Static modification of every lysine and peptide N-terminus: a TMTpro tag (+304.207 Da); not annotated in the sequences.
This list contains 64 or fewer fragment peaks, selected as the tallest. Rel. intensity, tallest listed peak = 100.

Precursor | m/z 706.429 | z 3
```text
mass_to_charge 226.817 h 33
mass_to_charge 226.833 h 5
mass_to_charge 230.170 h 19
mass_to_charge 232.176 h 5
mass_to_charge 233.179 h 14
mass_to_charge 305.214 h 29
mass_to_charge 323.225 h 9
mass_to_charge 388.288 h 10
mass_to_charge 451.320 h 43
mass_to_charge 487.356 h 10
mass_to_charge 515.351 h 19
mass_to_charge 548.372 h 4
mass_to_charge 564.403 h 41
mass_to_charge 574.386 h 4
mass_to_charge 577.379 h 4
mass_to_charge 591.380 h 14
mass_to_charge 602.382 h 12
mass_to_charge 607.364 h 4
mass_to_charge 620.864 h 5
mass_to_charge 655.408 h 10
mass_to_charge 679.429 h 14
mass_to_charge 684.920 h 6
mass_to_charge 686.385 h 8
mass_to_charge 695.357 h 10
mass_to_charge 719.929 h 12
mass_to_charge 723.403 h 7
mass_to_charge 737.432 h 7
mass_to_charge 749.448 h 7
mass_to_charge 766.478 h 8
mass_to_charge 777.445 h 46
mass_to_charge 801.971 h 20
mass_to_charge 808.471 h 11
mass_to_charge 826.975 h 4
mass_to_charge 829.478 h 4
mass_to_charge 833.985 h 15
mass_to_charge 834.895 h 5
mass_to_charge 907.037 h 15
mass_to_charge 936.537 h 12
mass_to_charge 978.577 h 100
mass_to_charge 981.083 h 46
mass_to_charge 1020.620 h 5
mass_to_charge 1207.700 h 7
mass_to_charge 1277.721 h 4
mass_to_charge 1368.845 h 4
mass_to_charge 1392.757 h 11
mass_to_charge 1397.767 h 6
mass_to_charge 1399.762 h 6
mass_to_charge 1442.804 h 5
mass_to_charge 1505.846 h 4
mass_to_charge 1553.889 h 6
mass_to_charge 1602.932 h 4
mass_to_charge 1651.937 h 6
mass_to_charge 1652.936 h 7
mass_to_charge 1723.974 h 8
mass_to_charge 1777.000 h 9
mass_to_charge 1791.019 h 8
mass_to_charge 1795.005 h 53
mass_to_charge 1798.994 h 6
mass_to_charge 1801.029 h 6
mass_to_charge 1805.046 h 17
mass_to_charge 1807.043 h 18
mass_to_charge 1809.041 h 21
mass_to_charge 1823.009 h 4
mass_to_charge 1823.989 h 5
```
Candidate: PLSFKQEDIK
Probability: 99%
Competing matches: none in contention
Molecular formula: C79[13C]21H164N16[15N]6O26
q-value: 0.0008
Source protein: Pyruvate carboxylase (Bd3861, Q6MGR3)
Residues the ladder does not order: P1-L2
Fragment assignments: 305.214 cleaved tag | 451.320 y1+ | 487.356 a2+ | 515.351 b2+ | 564.403 y2+ | 574.386 a3+ | 591.380 b5++ | 602.382 b3+ | 655.408 b6++ | 679.429 y3+ | 684.920 y6++ | 719.929 b7++ | 749.448 b4+ | 777.445 b8++ | 801.971 y8++ | 808.471 y4+ | 833.985 b9++ | 936.537 y5+ | 1368.845 y6+ | 1553.889 b8+ | 1602.932 y8+

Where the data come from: The sample was digested using trypsin. Mass spectrometer used: Orbitrap Fusion Lumos.